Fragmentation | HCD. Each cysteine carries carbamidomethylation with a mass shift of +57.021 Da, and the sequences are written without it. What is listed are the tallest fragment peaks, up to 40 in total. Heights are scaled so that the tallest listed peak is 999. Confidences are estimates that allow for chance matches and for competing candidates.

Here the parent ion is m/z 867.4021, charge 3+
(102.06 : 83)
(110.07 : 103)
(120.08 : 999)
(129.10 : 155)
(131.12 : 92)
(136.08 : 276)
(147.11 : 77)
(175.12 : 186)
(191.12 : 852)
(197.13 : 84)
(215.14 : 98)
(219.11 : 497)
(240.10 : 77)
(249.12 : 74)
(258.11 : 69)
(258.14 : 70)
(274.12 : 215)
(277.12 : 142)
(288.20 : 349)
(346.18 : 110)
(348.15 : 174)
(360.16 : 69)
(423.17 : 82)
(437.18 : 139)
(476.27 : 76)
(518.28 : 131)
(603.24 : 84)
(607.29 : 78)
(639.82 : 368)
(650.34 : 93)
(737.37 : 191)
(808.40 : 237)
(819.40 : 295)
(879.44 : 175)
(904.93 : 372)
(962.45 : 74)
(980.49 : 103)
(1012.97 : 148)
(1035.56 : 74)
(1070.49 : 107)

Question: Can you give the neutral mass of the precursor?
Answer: The value is 2599.184 Da, the product of (m/z − 1.00728) and 3.

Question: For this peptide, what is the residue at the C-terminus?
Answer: Arginine (R)

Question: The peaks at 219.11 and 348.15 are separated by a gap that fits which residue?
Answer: gap=129.04; residue=glutamate (E); residue mass=129.04

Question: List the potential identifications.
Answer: {"AFELDTDGNPFDQDIYGREELR": "99%"}

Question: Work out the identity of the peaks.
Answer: [(120.08, "imm. F"), (191.12, "a2"), (219.11, "b2"), (904.93, "y15²⁺"), (639.82, "y10²⁺"), (288.20, "y2"), (819.40, "y13²⁺"), (136.08, "imm. Y"), (175.12, "y1"), (348.15, "b3"), (1012.97, "y17²⁺"), (277.12, "internal FE"), (518.28, "y8²⁺"), (1070.49, "y18²⁺"), (603.24, "internal PFDQD"), (102.06, "imm. E"), (1035.56, "y8"), (962.45, "y16²⁺"), (249.12, "internal FE-CO"), (360.16, "internal PFD")]

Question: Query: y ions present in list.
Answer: y1, y2, y8, y10, y13, y15, y16, y17 and y18.